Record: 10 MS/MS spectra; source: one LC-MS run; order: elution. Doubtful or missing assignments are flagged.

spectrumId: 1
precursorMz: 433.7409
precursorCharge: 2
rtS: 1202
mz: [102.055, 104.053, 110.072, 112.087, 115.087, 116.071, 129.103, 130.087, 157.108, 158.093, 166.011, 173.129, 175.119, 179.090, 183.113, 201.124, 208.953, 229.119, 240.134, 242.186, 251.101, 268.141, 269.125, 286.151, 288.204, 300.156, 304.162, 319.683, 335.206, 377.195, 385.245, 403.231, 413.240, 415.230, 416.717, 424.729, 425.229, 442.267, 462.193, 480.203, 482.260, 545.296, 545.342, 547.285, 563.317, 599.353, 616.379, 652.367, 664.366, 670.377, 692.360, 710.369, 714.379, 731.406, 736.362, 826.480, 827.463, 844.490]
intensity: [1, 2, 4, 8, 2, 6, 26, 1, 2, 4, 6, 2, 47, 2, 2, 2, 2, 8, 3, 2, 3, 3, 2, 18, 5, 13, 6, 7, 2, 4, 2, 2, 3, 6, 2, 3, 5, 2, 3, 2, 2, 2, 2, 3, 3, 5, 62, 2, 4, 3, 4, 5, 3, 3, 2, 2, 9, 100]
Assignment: LDALKER, carrying a sodium ion in place of a proton (+21.982 Da) at an undetermined site (confidence 0.90)
Matched peaks:
- 616.379: y5
- 175.119: y1
- 286.151: y2-H2O
- 112.087: immonium R-NH3
- 304.162: y2
- 415.230: y3-NH3
- 599.353: y5-NH3
- 425.229: precursor-NH3^2
- 664.366: a6
- 377.195: y6^2
- 692.360: b6
- 158.093: y1-NH3
- 251.101: b2
- 563.317: b5
- 157.108: y1-H2O
- 736.362: y6-NH3
- 442.267: int(ALKE)
- 545.342: y4
- 102.055: immonium E

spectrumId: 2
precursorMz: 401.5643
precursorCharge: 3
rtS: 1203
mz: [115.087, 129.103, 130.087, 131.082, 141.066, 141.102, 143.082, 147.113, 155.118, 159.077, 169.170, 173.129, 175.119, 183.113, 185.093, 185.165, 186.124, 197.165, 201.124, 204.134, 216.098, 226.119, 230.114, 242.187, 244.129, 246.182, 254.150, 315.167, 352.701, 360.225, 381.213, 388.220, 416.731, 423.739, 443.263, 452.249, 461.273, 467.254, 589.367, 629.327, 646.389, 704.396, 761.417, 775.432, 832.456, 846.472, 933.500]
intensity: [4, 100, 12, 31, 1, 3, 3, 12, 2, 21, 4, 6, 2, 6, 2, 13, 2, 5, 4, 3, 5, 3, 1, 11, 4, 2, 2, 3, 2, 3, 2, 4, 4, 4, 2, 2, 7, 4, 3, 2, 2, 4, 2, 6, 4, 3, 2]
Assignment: no reliable match

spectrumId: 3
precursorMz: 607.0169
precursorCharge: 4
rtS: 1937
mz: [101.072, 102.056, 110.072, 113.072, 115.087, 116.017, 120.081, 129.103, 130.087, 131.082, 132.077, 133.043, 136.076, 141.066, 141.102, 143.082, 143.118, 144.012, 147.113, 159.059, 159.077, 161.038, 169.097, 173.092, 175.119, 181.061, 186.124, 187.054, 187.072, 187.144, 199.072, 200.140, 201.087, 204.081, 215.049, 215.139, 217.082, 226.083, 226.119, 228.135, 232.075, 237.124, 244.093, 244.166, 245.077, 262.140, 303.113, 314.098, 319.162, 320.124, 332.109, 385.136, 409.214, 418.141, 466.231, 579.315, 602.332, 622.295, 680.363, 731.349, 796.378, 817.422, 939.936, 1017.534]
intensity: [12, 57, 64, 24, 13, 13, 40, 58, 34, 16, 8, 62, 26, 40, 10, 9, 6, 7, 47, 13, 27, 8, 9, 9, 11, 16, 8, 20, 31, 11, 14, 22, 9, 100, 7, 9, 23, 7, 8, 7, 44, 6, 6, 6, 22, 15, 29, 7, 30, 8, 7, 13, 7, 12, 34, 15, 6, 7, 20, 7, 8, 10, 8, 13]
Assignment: C[Carbamidomethyl]AADESAENC[Carbamidomethyl]DK[Carbamidomethyl]SLHTLFGDK (confidence 0.45); else C[Carbamidomethyl]AADESAENC[Carbamidomethyl]D[Carbamidomethyl]KSLHTLFGDK (confidence 0.20); else C[Carbamidomethyl]AADESAE[Carbamidomethyl]NC[Carbamidomethyl]DKSLHTLFGDK (confidence 0.05)
The doubt is over which residue is modified.
Matched peaks under the best match:
- 204.081: a2
- 110.072: immonium H
- 133.043: a1
- 129.103: y1-H2O
- 102.056: immonium E
- 147.113: y1
- 232.075: b2
- 120.081: immonium F
- 141.066: int(SA-H2O)
- 466.231: y4
- 130.087: y1-NH3
- 187.072: int(AD)
- 319.162: y3
- 303.113: b3
- 159.077: int(SA)
- 217.082: int(ES)
- 245.077: int(DE)
- 680.363: y6
- 131.082: int(SA-CO)
- 579.315: y5
- 262.140: y2
- 199.072: int(ES-H2O)
- 115.087: int(AA-CO)
- 1017.534: y9
- 418.141: b4
- 187.144: int(TL-CO)
- 817.422: y7
- 173.092: int(AE-CO)
- 143.082: int(AA)
- 201.087: int(AE)
- 215.139: int(TL)
- 796.378: y13^2
- 320.124: int(FGD)
- 939.936: y16^2
- 314.098: int(DES-H2O)
- 226.083: int(EN-H2O)
- 332.109: int(DES)
- 409.214: y7^2
- 244.093: int(EN)

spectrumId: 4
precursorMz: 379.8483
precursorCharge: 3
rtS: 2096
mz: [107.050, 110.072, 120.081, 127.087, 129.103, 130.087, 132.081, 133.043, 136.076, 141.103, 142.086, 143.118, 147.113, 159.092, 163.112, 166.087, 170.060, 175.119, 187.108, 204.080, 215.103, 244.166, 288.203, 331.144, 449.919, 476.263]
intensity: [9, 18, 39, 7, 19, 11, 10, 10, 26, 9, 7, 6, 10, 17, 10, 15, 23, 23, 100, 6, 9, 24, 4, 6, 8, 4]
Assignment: unknown

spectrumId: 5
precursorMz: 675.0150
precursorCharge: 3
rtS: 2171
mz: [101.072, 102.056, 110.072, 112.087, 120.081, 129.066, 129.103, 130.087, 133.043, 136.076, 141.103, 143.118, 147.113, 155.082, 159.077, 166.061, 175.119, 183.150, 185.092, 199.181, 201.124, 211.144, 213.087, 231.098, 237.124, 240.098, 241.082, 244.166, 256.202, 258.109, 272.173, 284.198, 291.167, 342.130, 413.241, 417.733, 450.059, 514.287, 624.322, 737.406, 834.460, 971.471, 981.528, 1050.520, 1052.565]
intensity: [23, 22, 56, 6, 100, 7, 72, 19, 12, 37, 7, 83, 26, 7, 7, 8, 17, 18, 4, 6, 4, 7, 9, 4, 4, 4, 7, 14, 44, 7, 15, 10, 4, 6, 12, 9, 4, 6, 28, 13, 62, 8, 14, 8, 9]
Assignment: [Carbamidomethyl]-LLETEEQAAFPLGGTHPR (confidence 0.70)
Matched peaks:
- 120.081: immonium F
- 143.118: a1
- 834.460: y8
- 110.072: immonium H
- 256.202: a2
- 624.322: y6
- 101.072: immonium Q
- 102.056: immonium E
- 183.150: int(PL-CO)
- 175.119: y1
- 272.173: y2
- 981.528: y9
- 737.406: y7
- 413.241: b3
- 284.198: b2
- 1052.565: y10
- 213.087: int(ET-H2O)
- 417.733: y8^2
- 971.471: b8
- 258.109: int(EQ)
- 211.144: int(PL)
- 159.077: int(GT)
- 514.287: b4
- 112.087: immonium R-NH3
- 240.098: int(EQ-H2O)
- 231.098: int(ET)

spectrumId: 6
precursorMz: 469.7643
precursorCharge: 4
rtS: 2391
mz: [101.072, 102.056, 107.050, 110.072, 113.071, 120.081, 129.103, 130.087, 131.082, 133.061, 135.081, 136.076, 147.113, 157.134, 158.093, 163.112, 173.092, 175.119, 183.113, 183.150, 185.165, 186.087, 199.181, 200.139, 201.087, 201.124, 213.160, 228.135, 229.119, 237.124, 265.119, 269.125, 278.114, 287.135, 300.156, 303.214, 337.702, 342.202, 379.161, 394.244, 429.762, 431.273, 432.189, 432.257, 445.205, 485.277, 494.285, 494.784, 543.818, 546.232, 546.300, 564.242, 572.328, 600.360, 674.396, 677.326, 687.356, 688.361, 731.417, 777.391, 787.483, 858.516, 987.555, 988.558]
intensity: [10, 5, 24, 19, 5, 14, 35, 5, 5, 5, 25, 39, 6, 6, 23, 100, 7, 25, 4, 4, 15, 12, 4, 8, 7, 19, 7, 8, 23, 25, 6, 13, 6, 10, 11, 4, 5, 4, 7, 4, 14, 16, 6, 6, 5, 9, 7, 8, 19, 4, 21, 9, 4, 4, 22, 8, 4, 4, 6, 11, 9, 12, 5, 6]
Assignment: [Carbamidomethyl]-GATYNIIVEALKDQKR (confidence 0.70)
Matched peaks:
- 136.076: immonium Y
- 175.119: y1
- 158.093: a2
- 674.396: y5
- 546.300: y4
- 543.818: y9^2
- 431.273: y3
- 429.762: y7^2
- 269.125: b3-H2O
- 858.516: y7
- 186.087: b2
- 300.156: int(VEA)
- 101.072: immonium Q
- 287.135: b3
- 485.277: y8-H2O^2
- 564.242: b5
- 787.483: y6
- 677.326: b6
- 494.784: y8^2 13C
- 494.285: y8^2
- 379.161: int(TYN)
- 988.558: y8 13C
- 432.189: b4-H2O
- 337.702: y5^2
- 102.056: immonium E
- 987.555: y8
- 342.202: int(IVE)
- 546.232: b5-H2O
- 303.214: y2
- 394.244: y6^2
- 600.360: y10^2

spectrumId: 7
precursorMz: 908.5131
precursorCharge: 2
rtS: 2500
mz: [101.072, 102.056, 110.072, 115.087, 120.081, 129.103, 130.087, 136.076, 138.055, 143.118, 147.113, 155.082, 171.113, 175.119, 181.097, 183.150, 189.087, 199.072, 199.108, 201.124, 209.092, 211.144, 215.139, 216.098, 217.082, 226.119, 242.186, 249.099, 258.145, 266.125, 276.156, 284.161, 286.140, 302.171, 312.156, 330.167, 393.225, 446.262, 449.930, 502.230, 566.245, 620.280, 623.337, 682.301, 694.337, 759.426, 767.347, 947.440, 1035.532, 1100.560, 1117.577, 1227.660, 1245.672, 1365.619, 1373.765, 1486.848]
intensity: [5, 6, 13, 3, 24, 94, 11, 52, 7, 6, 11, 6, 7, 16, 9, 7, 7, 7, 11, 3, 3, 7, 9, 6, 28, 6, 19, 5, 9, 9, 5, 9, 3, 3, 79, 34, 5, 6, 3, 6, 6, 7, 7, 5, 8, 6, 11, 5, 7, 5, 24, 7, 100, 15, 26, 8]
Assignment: DTIIKPLLVEPEGLEK plus a sodium ion in place of a proton (+21.982 Da), site not determined (confidence 0.90)
Matched peaks:
- 1245.672: y11
- 129.103: y1-H2O
- 312.156: b3-H2O
- 330.167: b3
- 217.082: b2
- 1373.765: y12
- 242.186: int(IK)
- 130.087: y1-NH3
- 147.113: y1
- 258.145: y2-H2O
- 215.139: int(TI)
- 1486.848: y13
- 694.337: y6
- 623.337: y11^2
- 1035.532: y9
- 211.144: int(PL)
- 199.072: b2-H2O
- 183.150: int(PL-CO)
- 1227.660: y11-H2O
- 189.087: a2
- 171.113: int(GL)
- 102.056: immonium E
- 446.262: y4
- 143.118: int(GL-CO)
- 276.156: y2
- 302.171: a3

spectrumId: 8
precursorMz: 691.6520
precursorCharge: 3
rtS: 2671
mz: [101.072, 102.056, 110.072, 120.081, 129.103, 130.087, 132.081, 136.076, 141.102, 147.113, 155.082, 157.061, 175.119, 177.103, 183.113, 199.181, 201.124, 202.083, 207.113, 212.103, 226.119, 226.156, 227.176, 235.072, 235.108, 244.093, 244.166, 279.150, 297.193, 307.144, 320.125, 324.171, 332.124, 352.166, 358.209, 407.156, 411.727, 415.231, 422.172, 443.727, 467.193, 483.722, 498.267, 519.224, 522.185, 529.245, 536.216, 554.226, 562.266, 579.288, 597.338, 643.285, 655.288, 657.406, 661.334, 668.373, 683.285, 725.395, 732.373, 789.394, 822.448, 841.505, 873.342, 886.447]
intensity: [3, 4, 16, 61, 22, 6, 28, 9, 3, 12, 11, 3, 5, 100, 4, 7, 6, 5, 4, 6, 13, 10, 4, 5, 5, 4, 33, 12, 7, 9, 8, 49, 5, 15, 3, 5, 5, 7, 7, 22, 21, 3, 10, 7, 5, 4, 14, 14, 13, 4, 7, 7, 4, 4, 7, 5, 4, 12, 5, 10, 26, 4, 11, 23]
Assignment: [Carbamidomethyl]-FFDSFGDLSNPGAVM[Oxidation]GNPK (confidence 0.75)
Matched peaks:
- 177.103: a1
- 120.081: immonium F
- 324.171: a2
- 244.166: y2
- 822.448: y9-CH4SO
- 886.447: y9
- 443.727: y9^2
- 129.103: y1-H2O
- 467.193: b3
- 352.166: b2
- 536.216: b4-H2O
- 554.226: b4
- 226.119: int(PGA)
- 562.266: y5
- 147.113: y1
- 725.395: y8-CH4SO
- 155.082: int(PG)
- 873.342: b7
- 226.156: y2-H2O
- 498.267: y5-CH4SO
- 789.394: y8
- 320.125: int(FGD)
- 415.231: y4
- 597.338: y6-CH4SO
- 661.334: y6
- 201.124: int(LS)
- 212.103: int(NP)
- 130.087: y1-NH3
- 668.373: y7-CH4SO
- 411.727: y9-CH4SO^2
- 732.373: y7
- 407.156: int(DSFG)
- 202.083: int(SN)
- 235.108: int(SF)
- 183.113: int(LS-H2O)
- 683.285: b5-H2O
- 207.113: int(SF-CO)
- 529.245: int(PGAVM[Oxidation]G)
- 358.209: y3

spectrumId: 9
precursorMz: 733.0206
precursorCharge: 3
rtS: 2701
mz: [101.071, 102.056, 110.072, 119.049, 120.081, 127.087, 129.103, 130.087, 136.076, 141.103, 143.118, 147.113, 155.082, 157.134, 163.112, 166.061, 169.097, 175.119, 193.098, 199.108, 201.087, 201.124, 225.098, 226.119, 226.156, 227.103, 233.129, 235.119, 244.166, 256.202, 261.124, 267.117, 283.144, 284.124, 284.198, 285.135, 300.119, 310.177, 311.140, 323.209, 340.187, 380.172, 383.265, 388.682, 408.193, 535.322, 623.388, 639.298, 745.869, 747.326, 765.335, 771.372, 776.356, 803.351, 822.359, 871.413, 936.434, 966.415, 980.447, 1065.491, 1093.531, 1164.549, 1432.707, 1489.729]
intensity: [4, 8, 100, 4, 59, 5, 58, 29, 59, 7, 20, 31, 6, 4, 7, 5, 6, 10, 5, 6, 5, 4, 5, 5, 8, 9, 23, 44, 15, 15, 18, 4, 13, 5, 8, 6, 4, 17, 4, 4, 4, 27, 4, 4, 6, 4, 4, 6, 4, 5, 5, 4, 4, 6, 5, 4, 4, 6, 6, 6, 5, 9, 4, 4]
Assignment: unassigned

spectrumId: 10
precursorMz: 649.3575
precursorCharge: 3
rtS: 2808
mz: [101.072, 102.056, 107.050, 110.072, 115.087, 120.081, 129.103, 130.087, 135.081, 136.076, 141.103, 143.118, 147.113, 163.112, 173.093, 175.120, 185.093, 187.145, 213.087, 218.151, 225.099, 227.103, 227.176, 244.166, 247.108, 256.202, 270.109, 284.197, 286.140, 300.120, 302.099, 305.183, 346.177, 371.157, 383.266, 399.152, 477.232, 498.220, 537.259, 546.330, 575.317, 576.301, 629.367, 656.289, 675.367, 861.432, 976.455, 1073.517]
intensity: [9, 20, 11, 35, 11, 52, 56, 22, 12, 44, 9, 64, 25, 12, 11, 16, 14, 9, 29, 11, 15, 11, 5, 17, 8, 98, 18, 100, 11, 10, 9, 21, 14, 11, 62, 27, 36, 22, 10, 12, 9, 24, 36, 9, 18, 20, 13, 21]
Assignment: [Carbamidomethyl]-LLVYTILPDGEVVGDSAK (confidence 0.70)
Matched peaks:
- 284.197: b2
- 256.202: a2
- 143.118: a1
- 383.266: b3
- 129.103: y1-H2O
- 136.076: immonium Y
- 477.232: y5
- 629.367: b5-H2O
- 213.087: int(PD)
- 399.152: int(PDGE)
- 147.113: y1
- 576.301: y6
- 498.220: int(PDGEV)
- 130.087: y1-NH3
- 305.183: y3
- 1073.517: y11
- 102.056: immonium E
- 861.432: y9
- 675.367: y7
- 270.109: int(PDG)
- 185.093: int(PD-CO)
- 976.455: y10
- 546.330: b4
- 286.140: int(GEV)
- 218.151: y2
- 537.259: y11^2
- 302.099: int(DGE)
- 227.176: int(IL)

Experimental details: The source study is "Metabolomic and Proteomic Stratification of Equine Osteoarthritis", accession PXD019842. The sample originates from Equus caballus. Synovial fluid treated with hyaluronidase and filtered; native or ProteoMiner-depleted; trypsin (plus Lys-C for depleted) digestion; nanoLC Q Exactive, 60, 90 or 120 min gradients. Conditions of this sample: material: synovial fluid; extract: native (no depletion). Protease: trypsin. MS used: Q Exactive.